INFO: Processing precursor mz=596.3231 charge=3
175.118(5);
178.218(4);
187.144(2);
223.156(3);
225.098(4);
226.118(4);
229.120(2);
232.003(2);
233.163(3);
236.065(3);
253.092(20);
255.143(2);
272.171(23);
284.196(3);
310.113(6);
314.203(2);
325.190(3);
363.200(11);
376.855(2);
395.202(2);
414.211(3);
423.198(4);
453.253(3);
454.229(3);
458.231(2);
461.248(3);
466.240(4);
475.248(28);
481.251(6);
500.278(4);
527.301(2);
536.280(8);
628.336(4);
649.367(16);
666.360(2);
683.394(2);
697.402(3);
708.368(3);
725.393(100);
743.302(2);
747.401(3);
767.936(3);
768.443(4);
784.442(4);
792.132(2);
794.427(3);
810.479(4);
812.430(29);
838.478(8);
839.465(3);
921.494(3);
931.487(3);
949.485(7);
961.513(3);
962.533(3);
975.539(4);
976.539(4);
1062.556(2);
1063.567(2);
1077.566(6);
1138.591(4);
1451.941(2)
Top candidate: DHGLLIYHIPQVEPR
Estimated confidence: confident, 99%
Calculated mass: 1785.9526 Da
Precursor mass error: -2.9 ppm
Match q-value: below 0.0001
Species: Homo sapiens
Stretches of unproven order: D1-H2, V12-E13
Peak annotations:
- y1, 175.118
- a2, 225.098
- internal PQ, 226.118
- internal VE, 229.120
- b2, 253.092
- y2-NH3, 255.143
- y2, 272.171
- internal GLL, 284.196
- b3, 310.113
- b6 2+, 325.190
- y6 2+, 363.200
- a4, 395.202
- internal IYH, 414.211
- b4, 423.198
- internal PQVE, 454.229
- b8-H2O 2+, 466.240
- b8 2+, 475.248
- y4, 500.278
- b5, 536.280
- y5, 628.336
- b6, 649.367
- y6-NH3, 708.368
- y6, 725.393
- y13 2+, 767.936
- y13 2+ iso1, 768.443
- b7-H2O, 794.427
- b7, 812.430
- y7, 838.478
- a8, 921.494
- b8-H2O, 931.487
- b8, 949.485
- y8, 975.539
- y8 iso1, 976.539
- b9, 1062.556
- b9 iso1, 1063.567
- y9, 1138.591

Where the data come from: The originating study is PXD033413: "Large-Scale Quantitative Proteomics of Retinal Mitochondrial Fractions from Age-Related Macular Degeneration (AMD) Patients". The sample was sourced from Homo sapiens. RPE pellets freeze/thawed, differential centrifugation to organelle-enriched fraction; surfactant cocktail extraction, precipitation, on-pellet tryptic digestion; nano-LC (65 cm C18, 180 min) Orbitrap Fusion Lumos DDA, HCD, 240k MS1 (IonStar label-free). Experimental condition: material: retinal pigment epithelium, organelle-enriched fraction; clinical group: no AMD (Minnesota Grading System stage 1). The digesting enzyme was trypsin. Instrument of acquisition: Orbitrap Fusion Lumos.